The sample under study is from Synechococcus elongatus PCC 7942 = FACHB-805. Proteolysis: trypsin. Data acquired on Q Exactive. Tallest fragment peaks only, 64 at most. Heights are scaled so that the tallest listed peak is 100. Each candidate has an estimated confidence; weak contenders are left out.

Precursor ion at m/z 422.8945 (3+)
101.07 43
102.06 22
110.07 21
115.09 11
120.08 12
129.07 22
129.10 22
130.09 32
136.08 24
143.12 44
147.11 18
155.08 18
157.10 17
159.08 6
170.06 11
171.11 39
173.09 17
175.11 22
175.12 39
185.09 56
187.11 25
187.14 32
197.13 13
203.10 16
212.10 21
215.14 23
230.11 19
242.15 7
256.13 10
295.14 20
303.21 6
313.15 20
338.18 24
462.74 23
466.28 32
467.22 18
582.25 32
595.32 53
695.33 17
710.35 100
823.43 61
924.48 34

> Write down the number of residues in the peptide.
11 residues long.

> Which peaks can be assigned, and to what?
710.35 y5 | 823.43 y6 | 185.09 int TT-H2O | 595.32 y4 | 143.12 a2 | 101.07 int GA-CO | 171.11 b2 | 924.48 y7 | 187.14 int TL-CO | 466.28 y3 | 130.09 y1-NH3 | 136.08 immonium Y | 462.74 y7²⁺ | 215.14 int TL | 175.11 int TT-CO | 129.07 int GA | 102.06 immonium E | 129.10 y1-H2O | 212.10 int GAT-H2O | 230.11 int GAT | 147.11 y1 | 155.08 int AT-H2O | 173.09 int AT | 203.10 int TT | 197.13 int TL-H2O | 242.15 b3 | 303.21 y2

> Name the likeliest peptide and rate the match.
IGATTLDEYRK - secure

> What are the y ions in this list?
y1, y2, y3, y4, y5, y6 and y7.

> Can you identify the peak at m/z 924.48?
m/z 924.48: y7, the last 7 residues (TLDEYRK), charge 1+.

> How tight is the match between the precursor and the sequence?
Against the calculated m/z of 422.8945, the error is +0.1 ppm.